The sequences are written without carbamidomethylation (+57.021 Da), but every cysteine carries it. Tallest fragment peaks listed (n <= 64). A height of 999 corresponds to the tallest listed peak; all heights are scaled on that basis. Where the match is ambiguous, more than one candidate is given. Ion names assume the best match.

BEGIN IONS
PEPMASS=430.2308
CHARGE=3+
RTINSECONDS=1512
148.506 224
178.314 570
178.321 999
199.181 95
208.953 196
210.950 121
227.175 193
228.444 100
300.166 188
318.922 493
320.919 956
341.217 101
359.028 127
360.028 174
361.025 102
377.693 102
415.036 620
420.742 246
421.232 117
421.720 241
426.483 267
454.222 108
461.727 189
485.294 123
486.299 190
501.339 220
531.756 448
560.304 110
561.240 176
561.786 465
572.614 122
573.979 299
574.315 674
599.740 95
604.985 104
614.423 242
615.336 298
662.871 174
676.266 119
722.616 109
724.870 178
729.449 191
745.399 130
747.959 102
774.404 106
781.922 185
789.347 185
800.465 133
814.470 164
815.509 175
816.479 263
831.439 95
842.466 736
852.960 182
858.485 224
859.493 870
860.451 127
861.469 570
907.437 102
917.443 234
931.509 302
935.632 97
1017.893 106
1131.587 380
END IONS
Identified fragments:
mz,ion
199.181,a2
227.175,b2
501.339,c4
531.756,y9++
561.240,z5
614.423,c5
676.266,z6
729.449,c6
789.347,z7
816.479,c7
917.443,z8
931.509,c8
1131.587,c10
Leading candidate: IIEKLDSDEAR - very strong
PTMs: none; Chemical formula: C54H93N15O21; Precursor error: +2.7 ppm; Intensity explained: 19%; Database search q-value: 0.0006; Measured neutral mass: 1287.671 Da; Order taken from the database: E9-A10

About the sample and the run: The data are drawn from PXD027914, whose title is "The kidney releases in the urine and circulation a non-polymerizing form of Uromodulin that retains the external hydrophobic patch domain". Conditions of this sample: organism: Homo sapiens; method: Orbitrap Fusion Lumos, trypsin digest, EThcD. The protease used was trypsin. Acquired with EThcD fragmentation.